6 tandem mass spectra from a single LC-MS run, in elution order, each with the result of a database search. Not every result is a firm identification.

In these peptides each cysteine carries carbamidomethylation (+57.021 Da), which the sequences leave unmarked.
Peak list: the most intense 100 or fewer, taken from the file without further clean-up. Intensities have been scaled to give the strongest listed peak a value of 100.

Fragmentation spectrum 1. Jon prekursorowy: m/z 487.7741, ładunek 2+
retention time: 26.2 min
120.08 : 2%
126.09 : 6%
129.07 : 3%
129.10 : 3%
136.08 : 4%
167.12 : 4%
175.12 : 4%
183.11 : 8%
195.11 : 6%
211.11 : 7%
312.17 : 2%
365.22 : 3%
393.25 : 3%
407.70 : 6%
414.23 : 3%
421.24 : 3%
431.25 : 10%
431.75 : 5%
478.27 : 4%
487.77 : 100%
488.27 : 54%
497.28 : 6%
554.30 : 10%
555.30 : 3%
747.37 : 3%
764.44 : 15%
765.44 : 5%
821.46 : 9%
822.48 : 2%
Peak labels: y1 (175.12); y4 (497.28); y7 (764.44); b2 (211.11); b5 (478.27); a2 (183.11); parent^2 (487.77); parent^2 isotope (488.27); y7 isotope (765.44)
Assignment: [-17.0265]-QVAVPQPPR (moderate, 80%); or anything else (very weak, 20%)

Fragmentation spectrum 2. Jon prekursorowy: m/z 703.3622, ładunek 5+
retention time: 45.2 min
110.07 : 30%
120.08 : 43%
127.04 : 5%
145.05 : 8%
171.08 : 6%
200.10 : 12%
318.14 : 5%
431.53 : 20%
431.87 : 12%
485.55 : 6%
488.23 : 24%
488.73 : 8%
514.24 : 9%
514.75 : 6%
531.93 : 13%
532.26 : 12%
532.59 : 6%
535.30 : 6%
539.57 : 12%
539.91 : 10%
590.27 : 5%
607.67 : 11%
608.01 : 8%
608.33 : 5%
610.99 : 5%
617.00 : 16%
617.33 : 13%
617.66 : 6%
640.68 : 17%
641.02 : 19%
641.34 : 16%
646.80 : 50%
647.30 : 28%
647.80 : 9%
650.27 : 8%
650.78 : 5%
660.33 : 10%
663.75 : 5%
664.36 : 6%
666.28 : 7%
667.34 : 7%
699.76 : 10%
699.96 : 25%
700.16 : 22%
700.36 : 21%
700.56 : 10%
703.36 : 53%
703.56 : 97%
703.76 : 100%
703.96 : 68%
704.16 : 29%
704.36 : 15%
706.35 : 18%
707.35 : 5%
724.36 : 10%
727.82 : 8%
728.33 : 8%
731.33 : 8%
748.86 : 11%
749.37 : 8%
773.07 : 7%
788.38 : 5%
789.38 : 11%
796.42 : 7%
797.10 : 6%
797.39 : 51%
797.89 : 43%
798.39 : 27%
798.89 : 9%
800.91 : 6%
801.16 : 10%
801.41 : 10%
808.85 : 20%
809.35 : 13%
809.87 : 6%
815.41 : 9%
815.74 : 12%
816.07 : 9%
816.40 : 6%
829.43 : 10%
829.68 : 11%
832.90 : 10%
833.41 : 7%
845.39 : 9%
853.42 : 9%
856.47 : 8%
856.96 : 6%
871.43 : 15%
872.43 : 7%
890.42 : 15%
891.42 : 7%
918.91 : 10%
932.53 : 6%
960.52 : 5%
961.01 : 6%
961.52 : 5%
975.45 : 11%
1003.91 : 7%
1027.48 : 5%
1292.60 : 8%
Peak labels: y6 (660.33); y7 (789.38); y8 (890.42); y9 (1027.48); y9^2 (514.24); y14^2 (748.86); y15^2 (797.39); y15^3 (531.93); y16^2 (832.90); y24^3 (815.41); b2 (200.10); b8 (932.53); b9^2 (535.30); b16^2 (856.47); b17^3 (617.00); b18^2 (960.52); b18^3 (640.68); b23^3 (796.42); y15-H2O^2 (788.38); parent-H2O^5 (699.76); parent-NH3^5 (699.96); parent^5 (703.36); Imm-H (110.07); y9^2 isotope (514.75); y15^3 isotope (532.26); y15^3 2nd isotope (532.59); b17^3 isotope (617.33); b17^3 2nd isotope (617.66); b18^3 isotope (641.02); parent-NH3^5 isotope (700.16); parent-NH3^5 2nd isotope (700.36); parent-NH3^5 3rd isotope (700.56); parent^5 isotope (703.56); parent^5 2nd isotope (703.76); parent^5 3rd isotope (703.96); y15^2 isotope (797.89); y15^2 2nd isotope (798.39); y15^2 3rd isotope (798.89); y24^3 isotope (815.74); y24^3 2nd isotope (816.07); y24^3 3rd isotope (816.40); y16^2 isotope (833.41); y8 isotope (891.42)
Assignment: AQLHQLQLHSAVLGQSHAPPMAAVHTEGPTTER (very strong, 99%)
Molecular formula: C151H242N48O47S
Mass error: +0.1 ppm

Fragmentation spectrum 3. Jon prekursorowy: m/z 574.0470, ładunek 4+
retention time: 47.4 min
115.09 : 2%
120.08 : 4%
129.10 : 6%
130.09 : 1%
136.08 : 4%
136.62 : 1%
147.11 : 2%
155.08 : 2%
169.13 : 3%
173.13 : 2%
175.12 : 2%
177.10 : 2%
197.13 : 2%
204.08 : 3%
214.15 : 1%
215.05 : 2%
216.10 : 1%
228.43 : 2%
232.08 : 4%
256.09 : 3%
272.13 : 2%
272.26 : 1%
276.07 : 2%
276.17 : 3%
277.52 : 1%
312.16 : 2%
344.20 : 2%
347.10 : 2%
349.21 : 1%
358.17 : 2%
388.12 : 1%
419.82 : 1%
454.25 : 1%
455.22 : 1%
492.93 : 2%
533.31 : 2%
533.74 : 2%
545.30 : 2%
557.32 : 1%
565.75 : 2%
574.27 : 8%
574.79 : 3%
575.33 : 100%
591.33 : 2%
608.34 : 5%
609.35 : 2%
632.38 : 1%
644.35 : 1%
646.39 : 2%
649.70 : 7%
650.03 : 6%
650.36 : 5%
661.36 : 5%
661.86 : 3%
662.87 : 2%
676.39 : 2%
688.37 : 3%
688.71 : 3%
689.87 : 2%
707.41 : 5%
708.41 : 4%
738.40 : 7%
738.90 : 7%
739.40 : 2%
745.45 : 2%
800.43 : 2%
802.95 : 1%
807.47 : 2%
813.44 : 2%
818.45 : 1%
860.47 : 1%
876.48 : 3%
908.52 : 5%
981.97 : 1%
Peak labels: y1 (147.11); y3 (349.21); y6 (676.39); y7 (813.44); y12^2 (661.36); y13^2 (689.87); y14^2 (738.40); y18^3 (649.70); b2 (232.08); b3 (347.10); y1-H2O (129.10); y1-NH3 (130.09); a2 (204.08); int PVF (344.20); Imm-F (120.08); y18^3 isotope (650.03); y18^3 2nd isotope (650.36); y12^2 isotope (661.86); y14^2 isotope (738.90); y14^2 2nd isotope (739.40)
Assignment: ACDPVFKPGPPTNVHIVDTTK (strong, 90%)
Molecular formula: C102H161N27O31S
Mass error: +0.7 ppm

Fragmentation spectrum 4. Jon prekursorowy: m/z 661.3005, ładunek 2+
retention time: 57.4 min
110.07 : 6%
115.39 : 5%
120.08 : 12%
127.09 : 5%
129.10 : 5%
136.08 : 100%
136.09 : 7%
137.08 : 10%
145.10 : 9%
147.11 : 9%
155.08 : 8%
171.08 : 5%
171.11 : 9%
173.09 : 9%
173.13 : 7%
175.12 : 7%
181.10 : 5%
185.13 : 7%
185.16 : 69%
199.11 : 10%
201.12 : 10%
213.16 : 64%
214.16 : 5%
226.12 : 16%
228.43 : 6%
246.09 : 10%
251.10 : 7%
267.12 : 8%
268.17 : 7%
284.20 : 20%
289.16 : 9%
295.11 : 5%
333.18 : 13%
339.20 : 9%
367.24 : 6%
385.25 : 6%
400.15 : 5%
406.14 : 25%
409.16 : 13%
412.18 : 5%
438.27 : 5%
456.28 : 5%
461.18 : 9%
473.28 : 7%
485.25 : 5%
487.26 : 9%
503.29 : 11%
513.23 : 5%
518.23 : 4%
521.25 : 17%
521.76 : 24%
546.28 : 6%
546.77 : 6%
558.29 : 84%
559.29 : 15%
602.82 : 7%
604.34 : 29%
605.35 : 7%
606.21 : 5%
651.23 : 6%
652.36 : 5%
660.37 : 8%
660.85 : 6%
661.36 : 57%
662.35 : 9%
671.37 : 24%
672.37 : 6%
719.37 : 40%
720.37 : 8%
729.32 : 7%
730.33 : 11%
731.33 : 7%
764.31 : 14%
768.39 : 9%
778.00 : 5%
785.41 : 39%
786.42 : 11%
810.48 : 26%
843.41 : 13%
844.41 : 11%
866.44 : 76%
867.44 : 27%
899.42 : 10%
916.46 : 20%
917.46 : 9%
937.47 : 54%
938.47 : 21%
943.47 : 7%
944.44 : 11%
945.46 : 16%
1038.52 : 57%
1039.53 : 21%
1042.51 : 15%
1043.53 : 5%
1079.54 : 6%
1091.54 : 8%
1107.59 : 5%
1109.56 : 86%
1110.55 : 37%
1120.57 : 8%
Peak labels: y1 (147.11); y3 (333.18); y5 (558.29); y6 (671.37); y7 (785.41); y8 (916.46); y9 (1079.54); b3 (406.14); b5 (651.23); b6 (764.31); y1-H2O (129.10); y7-NH3 (768.39); y8-NH3 (899.42); int LPQ (339.20); int YMN (409.16); int PQGE (412.18); Imm-Y (136.08); Imm-Y isotope (137.08); y5 isotope (559.29); y6 isotope (672.37); y7 isotope (786.42); y8 isotope (917.46)
Assignment: [-17.0265]-QMYMNLPQGEK (very strong, 99%)
Molecular formula: C57H88N14O18S2
Mass error: +1.7 ppm
Likely also present: VLATAFDTTLGGR [z=2] - y1 (175.12); b2 (213.16); b3 (284.20); y3 (289.16); b4 (385.25); b5 (456.28); y5 (503.29); y6 (604.34); y7 (719.37); y8 (866.44); y9 (937.47); y10 (1038.52); y11 (1109.56)

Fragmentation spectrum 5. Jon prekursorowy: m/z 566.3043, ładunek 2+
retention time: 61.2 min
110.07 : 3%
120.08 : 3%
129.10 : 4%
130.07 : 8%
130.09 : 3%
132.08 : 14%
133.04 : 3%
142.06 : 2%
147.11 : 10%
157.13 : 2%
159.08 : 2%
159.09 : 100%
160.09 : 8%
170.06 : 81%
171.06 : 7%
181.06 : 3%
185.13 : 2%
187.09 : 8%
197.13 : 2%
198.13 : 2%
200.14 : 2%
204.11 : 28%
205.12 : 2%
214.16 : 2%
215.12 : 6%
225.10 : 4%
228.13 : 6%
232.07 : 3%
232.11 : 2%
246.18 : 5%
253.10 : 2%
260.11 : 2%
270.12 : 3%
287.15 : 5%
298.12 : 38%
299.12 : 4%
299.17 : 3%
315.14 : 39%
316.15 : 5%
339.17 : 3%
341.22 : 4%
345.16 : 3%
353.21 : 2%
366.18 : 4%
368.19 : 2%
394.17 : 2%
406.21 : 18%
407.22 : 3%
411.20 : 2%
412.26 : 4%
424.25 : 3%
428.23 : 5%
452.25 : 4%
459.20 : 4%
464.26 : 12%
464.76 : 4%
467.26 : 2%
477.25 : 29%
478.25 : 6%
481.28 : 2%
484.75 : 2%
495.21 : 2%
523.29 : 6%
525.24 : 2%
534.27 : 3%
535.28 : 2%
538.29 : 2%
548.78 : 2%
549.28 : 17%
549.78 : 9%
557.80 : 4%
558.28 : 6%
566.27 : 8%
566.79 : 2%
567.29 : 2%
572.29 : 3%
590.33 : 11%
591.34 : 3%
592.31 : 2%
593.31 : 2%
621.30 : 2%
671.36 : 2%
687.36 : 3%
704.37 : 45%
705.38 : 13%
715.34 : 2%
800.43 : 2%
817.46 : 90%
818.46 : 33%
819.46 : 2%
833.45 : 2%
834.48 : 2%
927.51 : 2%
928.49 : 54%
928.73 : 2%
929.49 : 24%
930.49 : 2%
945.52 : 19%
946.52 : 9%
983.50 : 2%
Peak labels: y1 (147.11); y2 (246.18); y3 (406.21); y4 (477.25); y5 (590.33); y6 (704.37); y7 (817.46); y8 (945.52); b2 (315.14); b3 (428.23); y1-H2O (129.10); y1-NH3 (130.09); y7-NH3 (800.43); y8-NH3 (928.49); b2-NH3 (298.12); b3-NH3 (411.20); b4-NH3 (525.24); a2 (287.15); int IA-CO (157.13); int IA (185.13); int IN-CO (200.14); int IN (228.13); int AC (232.07); int CV-CO (232.11); int CV (260.11); int NIA (299.17); int INI (341.22); int IAC (345.16); int INIA (412.26); int NIAC (459.20); Imm-C(cam) (133.04); Imm-W (159.09); Imm-W isotope (160.09); b2-NH3 isotope (299.12); b2 isotope (316.15); y3 isotope (407.22); y4 isotope (478.25); y5 isotope (591.34); y6 isotope (705.38); y7 isotope (818.46); y7 2nd isotope (819.46); y8-NH3 isotope (929.49); y8 isotope (946.52)
Assignment: WQINIACVK (very strong, 99%)
Molecular formula: C51H82N14O13S
Mass error: +3.0 ppm

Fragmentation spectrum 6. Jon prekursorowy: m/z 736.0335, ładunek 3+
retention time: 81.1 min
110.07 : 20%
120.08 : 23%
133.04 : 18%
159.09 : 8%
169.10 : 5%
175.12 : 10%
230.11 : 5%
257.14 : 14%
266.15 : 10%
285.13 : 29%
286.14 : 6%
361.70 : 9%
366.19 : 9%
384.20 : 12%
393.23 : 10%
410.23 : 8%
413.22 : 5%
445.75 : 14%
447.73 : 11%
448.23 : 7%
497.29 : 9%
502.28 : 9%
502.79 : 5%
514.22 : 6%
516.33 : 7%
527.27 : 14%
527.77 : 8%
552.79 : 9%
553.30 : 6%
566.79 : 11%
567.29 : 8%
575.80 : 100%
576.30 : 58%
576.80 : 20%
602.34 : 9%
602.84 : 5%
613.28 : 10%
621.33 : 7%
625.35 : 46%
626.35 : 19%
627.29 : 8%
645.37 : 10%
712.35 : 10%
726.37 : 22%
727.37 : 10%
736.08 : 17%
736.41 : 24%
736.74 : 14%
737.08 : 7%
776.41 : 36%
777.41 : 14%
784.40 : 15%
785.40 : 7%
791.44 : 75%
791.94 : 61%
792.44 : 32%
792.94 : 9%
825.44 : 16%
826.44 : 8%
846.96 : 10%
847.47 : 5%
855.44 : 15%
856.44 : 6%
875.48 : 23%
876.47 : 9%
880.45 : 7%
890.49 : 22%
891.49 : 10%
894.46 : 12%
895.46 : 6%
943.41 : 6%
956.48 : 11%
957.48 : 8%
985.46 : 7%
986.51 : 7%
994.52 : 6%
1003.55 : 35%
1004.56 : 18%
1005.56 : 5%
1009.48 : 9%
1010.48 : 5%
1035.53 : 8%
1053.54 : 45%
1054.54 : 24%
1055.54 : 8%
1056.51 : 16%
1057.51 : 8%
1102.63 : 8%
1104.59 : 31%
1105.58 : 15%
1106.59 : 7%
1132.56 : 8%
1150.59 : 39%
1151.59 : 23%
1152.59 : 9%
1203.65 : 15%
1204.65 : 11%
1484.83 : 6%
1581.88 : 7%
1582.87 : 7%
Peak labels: y1 (175.12); y3 (393.23); y5 (621.33); y6 (784.40); y7 (855.44); y8 (956.48); y9 (1053.54); y9^2 (527.27); y10 (1150.59); y10^2 (575.80); b6 (627.29); b7 (726.37); b8 (825.44); b9 (985.46); b10 (1056.51); y9-H2O (1035.53); y10-H2O^2 (566.79); int APP (266.15); int PADTE (514.22); int PADTEV (613.28); Imm-F (120.08); Imm-C(cam) (133.04); y9^2 isotope (527.77); y10-H2O^2 isotope (567.29); y10^2 isotope (576.30); y10^2 2nd isotope (576.80); b7 isotope (727.37); y6 isotope (785.40); b8 isotope (826.44); y7 isotope (856.44); y8 isotope (957.48); y9 isotope (1054.54); y9 2nd isotope (1055.54); b10 isotope (1057.51); y10 isotope (1151.59); y10 2nd isotope (1152.59)
Assignment: LPADTEVVCAPPTAYIDFAR (very strong, 99%)
Molecular formula: C99H152N24O31S
Mass error: +0.5 ppm

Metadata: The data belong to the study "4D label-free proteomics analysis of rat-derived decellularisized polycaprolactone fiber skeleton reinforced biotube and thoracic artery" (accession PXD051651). Source species: Rattus norvegicus. Recorded for this sample: material: decellularized polycaprolactone fiber reinforced biotube. The enzyme used for digestion was trypsin. Instrument: Orbitrap Fusion; fragmentation: HCD.